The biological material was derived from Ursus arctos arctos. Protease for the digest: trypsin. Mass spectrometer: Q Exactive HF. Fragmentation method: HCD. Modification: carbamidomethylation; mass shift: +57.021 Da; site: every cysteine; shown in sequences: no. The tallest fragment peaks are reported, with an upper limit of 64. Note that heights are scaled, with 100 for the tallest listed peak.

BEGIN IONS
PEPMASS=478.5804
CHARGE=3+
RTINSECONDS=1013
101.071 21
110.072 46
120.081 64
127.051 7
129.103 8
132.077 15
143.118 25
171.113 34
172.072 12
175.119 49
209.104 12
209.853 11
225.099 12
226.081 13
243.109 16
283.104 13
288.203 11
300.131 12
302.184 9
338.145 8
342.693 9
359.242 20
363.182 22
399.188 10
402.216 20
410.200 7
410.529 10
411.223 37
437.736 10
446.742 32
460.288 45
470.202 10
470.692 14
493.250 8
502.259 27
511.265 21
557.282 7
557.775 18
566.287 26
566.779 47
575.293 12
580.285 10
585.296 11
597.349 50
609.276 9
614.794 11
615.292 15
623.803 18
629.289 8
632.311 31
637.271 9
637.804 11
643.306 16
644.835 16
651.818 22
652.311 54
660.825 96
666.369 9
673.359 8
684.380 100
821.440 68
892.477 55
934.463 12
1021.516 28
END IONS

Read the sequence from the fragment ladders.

The precursor sits at m/z 478.5804 with charge 3+, so the neutral mass is 1432.719 Da.

Reading the y ions from the C-terminus, with water plus a proton (19.018) as the start:
y1 175.119: +156.101 = R
y2 288.203: +113.084 = L/I
y3 359.242: +71.039 = A
y4 460.288: +101.046 = T
y5 597.349: +137.061 = H
y6 684.380: +87.031 = S
y7 821.440: +137.060 = H
y8 892.477: +71.037 = A
y9 1021.516: +129.039 = E
Last y -> MH+ (whole peptide): 412.21 = a stretch that the mass alone does not identify

The steps fix {412.21}EAHSHTALR, where a mass stands for residues that they leave open. Read L as L or I.

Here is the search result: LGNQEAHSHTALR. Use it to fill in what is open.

The gap of 412.21 is LGNQ, calculated 412.207.
Whole peptide: calculated 1432.717 Da, measured 1432.719.

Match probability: 99%
Ions assigned: imm(Q) = 101.071; imm(H) = 110.072; a2 = 143.118; b2 = 171.113; int. GN = 172.072; y1 = 175.119; int. AH = 209.104; int. HS = 225.099; int. NQ = 243.109; y2 = 288.203; int. GNQ = 300.131; int. EAH = 338.145; y6++ = 342.693; y3 = 359.242; y7-H2O++ = 402.216; y7++ = 411.223; y8-H2O++ = 437.736; y8++ = 446.742; y4 = 460.288; y9-H2O++ = 502.259; y9++ = 511.265; y10-H2O++ = 566.287; y10-NH3++ = 566.779; y10++ = 575.293; y5 = 597.349; y11-NH3++ = 623.803; y11++ = 632.311; y12-H2O++ = 651.818; y12-NH3++ = 652.311; y12++ = 660.825; y6-H2O = 666.369; y6 = 684.380; y7 = 821.440; y8 = 892.477; y9 = 1021.516